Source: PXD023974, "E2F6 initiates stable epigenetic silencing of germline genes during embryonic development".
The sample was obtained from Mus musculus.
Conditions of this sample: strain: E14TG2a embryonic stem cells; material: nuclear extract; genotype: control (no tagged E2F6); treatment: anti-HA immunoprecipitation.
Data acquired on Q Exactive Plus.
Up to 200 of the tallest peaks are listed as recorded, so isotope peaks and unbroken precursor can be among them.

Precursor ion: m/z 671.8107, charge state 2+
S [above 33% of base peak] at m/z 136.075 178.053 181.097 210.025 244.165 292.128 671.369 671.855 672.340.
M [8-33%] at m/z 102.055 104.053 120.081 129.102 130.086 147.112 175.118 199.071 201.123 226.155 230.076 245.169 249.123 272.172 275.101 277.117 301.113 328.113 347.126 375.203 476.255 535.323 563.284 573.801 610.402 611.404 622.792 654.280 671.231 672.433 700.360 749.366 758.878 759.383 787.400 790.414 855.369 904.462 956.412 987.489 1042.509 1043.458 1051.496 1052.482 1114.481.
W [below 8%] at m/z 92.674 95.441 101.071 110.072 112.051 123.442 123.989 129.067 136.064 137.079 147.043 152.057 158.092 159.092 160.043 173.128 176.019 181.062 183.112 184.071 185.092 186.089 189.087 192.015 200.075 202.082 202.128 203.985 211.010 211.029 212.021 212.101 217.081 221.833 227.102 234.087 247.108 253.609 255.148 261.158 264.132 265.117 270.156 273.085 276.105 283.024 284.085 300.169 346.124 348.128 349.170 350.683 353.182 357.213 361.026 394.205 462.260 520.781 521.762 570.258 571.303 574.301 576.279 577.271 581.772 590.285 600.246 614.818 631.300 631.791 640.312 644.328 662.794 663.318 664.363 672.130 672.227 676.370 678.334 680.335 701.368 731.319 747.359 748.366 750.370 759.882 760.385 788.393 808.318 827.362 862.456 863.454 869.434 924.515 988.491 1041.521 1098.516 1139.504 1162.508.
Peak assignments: 136.075 = Y immonium, 244.165 = y2, 292.128 = b2, 129.102 = y1-18, 1051.496 = y9, 563.284 = y5, 987.489 = y9-64, 147.112 = y1, 275.101 = b2-17, 904.462 = y8, 226.155 = y2-18, 790.414 = y7, 104.053 = M immonium, 375.203 = y3, 476.255 = y4, 245.169 = y2 M+1, 130.086 = y1-17, 676.370 = y6, 581.772 = y10-17^2+, 590.285 = y10^2+, 988.491 = y9-64 M+1, 662.794 = precursor-18^2+, 101.071 = Q immonium, 264.132 = a2, 1162.508 = y10-17, 137.079 = Y immonium M+1, 276.105 = b2-17 M+1
Peptide call: YQM(+15.99)NNISTMPK
ID confidence: 99%
Chemical formula: C56H91N15O19S2
Theoretical neutral mass: 1341.6057 Da
Error: +0.8 ppm
Explained intensity: 30%
Bonds covered: 10 of 10
Residues the ladder does not order: none